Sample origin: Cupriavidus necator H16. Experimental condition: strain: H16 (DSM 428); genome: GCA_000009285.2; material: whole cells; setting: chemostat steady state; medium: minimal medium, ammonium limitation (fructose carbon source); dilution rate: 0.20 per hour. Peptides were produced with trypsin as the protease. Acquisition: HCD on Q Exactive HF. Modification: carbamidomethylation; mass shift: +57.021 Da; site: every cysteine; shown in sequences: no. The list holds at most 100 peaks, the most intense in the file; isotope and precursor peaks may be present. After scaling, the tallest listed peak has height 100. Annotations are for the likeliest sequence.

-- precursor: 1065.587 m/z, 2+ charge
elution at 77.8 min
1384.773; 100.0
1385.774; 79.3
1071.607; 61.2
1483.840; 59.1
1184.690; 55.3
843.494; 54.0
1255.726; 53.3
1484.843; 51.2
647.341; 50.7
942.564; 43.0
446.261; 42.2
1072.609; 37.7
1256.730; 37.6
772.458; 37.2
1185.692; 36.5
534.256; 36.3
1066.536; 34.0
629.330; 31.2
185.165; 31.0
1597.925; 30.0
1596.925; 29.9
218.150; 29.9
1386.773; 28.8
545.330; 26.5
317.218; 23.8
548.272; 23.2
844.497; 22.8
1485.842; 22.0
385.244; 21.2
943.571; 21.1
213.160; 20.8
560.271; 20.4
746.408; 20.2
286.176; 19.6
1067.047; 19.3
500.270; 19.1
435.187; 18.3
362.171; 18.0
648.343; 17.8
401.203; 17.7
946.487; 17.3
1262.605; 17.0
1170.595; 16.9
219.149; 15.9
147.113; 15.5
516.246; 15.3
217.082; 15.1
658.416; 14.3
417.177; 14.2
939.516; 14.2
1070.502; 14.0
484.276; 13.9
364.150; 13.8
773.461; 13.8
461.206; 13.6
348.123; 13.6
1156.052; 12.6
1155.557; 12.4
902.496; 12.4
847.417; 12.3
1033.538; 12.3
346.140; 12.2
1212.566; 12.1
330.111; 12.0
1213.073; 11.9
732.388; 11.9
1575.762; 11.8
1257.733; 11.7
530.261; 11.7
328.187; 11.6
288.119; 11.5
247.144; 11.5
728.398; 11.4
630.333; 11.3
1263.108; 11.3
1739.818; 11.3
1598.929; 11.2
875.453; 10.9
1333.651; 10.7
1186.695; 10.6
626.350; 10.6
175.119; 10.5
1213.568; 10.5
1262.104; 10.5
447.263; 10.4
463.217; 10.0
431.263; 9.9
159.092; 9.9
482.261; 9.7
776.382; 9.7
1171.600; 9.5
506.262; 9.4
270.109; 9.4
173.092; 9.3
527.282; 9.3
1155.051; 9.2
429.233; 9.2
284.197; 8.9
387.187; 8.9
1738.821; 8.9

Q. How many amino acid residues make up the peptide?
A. The peptide has 20 residues.

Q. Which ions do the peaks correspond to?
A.
147.113 → y1
173.092 → internal-TA
185.165 → internal-LV-CO
213.160 → internal-LV
217.082 → internal-N[+0.9840]T
218.150 → y2
219.149 → a2
247.144 → b2
270.109 → internal-N[+0.9840]TA-H2O
284.197 → internal-ALV
286.176 → internal-TAL
288.119 → internal-N[+0.9840]TA
317.218 → y3
328.187 → internal-VEV
346.140 → internal-FN[+0.9840]T-H2O
362.171 → b3
364.150 → internal-FN[+0.9840]T
385.244 → internal-TALV
401.203 → internal-N[+0.9840]TAL
429.233 → y4-NH3
435.187 → internal-FN[+0.9840]TA
446.261 → y4
447.263 → y4 M+1
463.217 → b4
506.262 → a5
516.246 → b5-H2O
534.256 → b5
545.330 → y5
629.330 → b6-H2O
630.333 → b6-H2O M+1
647.341 → b6
648.343 → b6 M+1
658.416 → y6
728.398 → b7-H2O
746.408 → b7
772.458 → y7
773.461 → y7 M+1
843.494 → y8
844.497 → y8 M+1
875.453 → b8
942.564 → y9
943.571 → y9 M+1
946.487 → b9
1071.607 → y10
1072.609 → y10 M+1
1170.595 → b11-H2O
1171.600 → b11-H2O M+1
1184.690 → y11
1185.692 → y11 M+1
1186.695 → y11 M+2
1255.726 → y12
1256.730 → y12 M+1
1257.733 → y12 M+2
1384.773 → y13
1385.774 → y13 M+1
1386.773 → y13 M+2
1483.840 → y14
1484.843 → y14 M+1
1485.842 → y14 M+2
1596.925 → y15
1597.925 → y15 M+1
1598.929 → y15 M+2

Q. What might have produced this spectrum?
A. VFN[+0.9840]TALVEALEVANLVEVAK 99%

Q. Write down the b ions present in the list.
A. b2, b3, b4, b5, b6, b7, b8 and b9.

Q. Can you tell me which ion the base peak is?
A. At m/z 1384.773: y13, corresponding to the last 13 residues (EALEVANLVEVAK), charge 1+.

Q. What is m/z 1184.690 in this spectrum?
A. m/z 1184.690: y11, the last 11 residues (LEVANLVEVAK), charge 1+.

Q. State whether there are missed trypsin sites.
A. No missed cleavages.